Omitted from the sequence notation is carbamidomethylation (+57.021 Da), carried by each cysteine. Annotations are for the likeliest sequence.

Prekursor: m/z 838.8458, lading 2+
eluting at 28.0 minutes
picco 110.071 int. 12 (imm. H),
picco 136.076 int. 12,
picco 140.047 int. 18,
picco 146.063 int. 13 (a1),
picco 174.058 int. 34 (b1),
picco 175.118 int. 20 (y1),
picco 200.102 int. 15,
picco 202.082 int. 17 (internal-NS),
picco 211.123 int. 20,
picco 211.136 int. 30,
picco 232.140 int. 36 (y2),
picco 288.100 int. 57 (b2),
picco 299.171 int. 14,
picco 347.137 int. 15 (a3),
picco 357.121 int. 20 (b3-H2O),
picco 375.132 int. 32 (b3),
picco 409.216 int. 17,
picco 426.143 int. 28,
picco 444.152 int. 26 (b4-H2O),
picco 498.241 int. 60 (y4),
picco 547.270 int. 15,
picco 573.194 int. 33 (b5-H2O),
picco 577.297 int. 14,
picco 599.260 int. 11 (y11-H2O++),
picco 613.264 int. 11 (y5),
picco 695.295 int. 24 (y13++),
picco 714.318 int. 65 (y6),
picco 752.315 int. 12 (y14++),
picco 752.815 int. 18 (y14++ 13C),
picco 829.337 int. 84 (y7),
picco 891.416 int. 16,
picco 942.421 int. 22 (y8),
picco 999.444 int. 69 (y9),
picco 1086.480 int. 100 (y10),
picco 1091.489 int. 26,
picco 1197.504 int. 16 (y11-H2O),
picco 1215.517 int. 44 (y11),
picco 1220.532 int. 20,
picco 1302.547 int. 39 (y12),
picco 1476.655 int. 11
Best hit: [+42.0106]-MNSSESGIDTDHEGR [0.99]
Modifications: acetylation on the N-terminus | Molecular formula: C64H101N21O30S | Calculated monoisotopic mass: 1675.6744 Da | Precursor mass error: +1.6 ppm | Explained intensity: 78% | From protein: Phosphoinositide 3-kinase adapter protein 1-like (LOC116289435, A0A6P8HI31) | Order taken from the database: H12-E13

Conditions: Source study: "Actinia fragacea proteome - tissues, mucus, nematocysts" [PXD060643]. The sample was sourced from Actinia fragacea. Sample details: material: nematocysts; extract: SDT buffer protein extract, trypsin digest. Protein cleavage by trypsin. The mass spectrometer was Q Exactive HF.